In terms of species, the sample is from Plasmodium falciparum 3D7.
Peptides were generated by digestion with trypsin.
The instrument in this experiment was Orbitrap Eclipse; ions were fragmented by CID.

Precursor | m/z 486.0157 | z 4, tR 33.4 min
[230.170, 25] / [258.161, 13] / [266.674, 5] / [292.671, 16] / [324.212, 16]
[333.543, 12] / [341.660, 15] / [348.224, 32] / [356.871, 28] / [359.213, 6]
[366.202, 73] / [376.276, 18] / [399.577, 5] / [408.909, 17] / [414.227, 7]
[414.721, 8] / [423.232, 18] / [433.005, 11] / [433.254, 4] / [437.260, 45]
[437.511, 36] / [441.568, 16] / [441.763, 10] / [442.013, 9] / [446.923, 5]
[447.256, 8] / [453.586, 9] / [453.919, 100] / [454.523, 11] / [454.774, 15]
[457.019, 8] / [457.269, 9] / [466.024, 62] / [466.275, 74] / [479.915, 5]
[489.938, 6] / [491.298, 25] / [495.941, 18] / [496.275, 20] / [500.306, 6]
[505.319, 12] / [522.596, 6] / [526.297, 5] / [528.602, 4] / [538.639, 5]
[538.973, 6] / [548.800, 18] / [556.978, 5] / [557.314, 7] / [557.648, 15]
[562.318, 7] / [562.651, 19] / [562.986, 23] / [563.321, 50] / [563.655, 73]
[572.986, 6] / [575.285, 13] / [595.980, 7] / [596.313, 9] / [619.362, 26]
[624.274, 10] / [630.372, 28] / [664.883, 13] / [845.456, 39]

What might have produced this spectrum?
[TMT6plex]-ERS[Phospho]GK[TMT6plex]PENEK[TMT6plex] (very strong)

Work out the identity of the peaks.
376.276 = y(1); 505.319 = y(2); 619.362 = y(3); 845.456 = y(5); 423.232 = y(5)²⁺; 630.372 = y(7)²⁺; 359.213 = b(1); 258.161 = b(2)²⁺; 341.660 = b(3)²⁺; 548.800 = b(5)²⁺; 366.202 = b(5)³⁺; 441.568 = b(7)³⁺; 522.596 = b(9)³⁺; 414.227 = y(5)-H2O²⁺; 414.721 = y(5)-NH3²⁺; 664.883 = y(8)-H3PO4²⁺; 292.671 = b(3)-H3PO4²⁺; 230.170 = cleaved tag

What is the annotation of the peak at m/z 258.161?
What appears at m/z 258.161 is b(2)²⁺, namely the first 2 residues (ER), charge 2+.

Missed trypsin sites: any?
After R2; 1 in total.